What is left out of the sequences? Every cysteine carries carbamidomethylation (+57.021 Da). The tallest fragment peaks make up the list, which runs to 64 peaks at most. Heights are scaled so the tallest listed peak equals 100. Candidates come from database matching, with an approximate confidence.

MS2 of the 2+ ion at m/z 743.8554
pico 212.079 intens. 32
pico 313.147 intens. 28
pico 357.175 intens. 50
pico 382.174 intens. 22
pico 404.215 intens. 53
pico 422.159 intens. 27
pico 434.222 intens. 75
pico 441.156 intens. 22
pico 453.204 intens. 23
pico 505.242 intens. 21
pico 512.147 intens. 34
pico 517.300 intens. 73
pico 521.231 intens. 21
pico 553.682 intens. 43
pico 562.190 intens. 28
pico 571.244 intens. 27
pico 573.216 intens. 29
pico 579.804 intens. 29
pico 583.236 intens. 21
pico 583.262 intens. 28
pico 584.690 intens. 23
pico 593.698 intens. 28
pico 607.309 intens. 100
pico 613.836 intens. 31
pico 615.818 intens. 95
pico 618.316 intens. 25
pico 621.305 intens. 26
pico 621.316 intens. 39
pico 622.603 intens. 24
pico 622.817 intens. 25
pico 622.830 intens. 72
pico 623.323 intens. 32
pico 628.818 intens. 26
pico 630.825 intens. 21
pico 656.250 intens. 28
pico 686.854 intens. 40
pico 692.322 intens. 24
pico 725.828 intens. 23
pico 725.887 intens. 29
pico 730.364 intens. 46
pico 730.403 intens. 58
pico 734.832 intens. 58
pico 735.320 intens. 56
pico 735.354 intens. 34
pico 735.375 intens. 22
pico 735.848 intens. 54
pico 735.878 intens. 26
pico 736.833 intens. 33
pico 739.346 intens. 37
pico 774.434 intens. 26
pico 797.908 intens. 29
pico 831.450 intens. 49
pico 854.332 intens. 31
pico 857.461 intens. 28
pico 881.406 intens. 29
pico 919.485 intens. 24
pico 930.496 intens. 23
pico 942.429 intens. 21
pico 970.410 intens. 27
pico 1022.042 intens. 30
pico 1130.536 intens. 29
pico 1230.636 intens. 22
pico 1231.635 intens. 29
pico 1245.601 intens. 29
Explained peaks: 404.215 = y4 | 517.300 = y5 | 730.403 = y7 | 831.450 = y8 | 1230.636 = y12 | 615.818 = y12 2+ | 441.156 = b4 | 656.250 = b6 | 970.410 = b9 | 607.309 = y12-NH3 2+ | 854.332 = b8-NH3 | 735.354 = precursor-NH3 2+ | 313.147 = PSQ internal | 1231.635 = y12 13C
Ranking:
1) (+26.02)-DDPSQSTNVLGEAK	outside chance, 35%
2) another sequence or form	favoured, 65%
Measured neutral mass: 1485.696 Da

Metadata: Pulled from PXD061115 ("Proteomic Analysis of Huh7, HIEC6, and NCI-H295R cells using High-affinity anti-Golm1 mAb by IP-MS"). Material from Homo sapiens was analysed. Experimental condition: strain: NCI-H295R; treatment: anti-Golm1 (GP73) antibody pull-down; extract: immunoprecipitation. Protease for the digest: trypsin. Acquired on Bruker Daltonics timsTOF series.